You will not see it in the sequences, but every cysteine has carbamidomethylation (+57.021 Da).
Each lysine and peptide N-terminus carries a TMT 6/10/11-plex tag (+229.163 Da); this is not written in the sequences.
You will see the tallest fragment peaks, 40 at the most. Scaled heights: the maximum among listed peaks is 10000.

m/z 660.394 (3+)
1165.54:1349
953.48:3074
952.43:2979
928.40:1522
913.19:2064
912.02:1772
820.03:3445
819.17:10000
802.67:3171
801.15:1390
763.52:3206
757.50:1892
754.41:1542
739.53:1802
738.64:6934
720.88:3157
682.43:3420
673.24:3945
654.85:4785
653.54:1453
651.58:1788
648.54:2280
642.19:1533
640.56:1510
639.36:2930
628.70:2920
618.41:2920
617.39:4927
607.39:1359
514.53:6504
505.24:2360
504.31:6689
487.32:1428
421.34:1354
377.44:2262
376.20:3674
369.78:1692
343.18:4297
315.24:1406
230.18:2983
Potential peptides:
#1 IPQAVVDVSSHLQK - 99%
PTMs: only the fixed ones
Elemental formula: C83[13C]8H153N21[15N]2O25
Monoisotopic mass: 1978.1617 Da
Bond coverage: 10 of 13
Protein: Volume-regulated anion channel subunit LRRC8C (LRRC8C, Q8TDW0)
Measured neutral mass: 1978.160 Da
Order not shown by the fragments: P2-A4, V6-D7
Marked peaks:
mz,ion
315.24,a1+
343.18,b1+
369.78,b5++
376.20,y1+
421.34,y5++
487.32,y2-NH3+
504.31,y2+
505.24,y2+ isotope
514.53,y7++
617.39,y3+
639.36,b4+
640.56,b4+ isotope
738.64,b12++
754.41,y4+
802.67,b13++
819.17,y13++
928.40,y6+
952.43,b7+

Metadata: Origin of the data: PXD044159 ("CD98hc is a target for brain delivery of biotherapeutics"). Biological source: Homo sapiens. Enzyme: trypsin. The instrument was Orbitrap Fusion, and the fragmentation method was CID. Fragment tolerance: 0.5 m/z.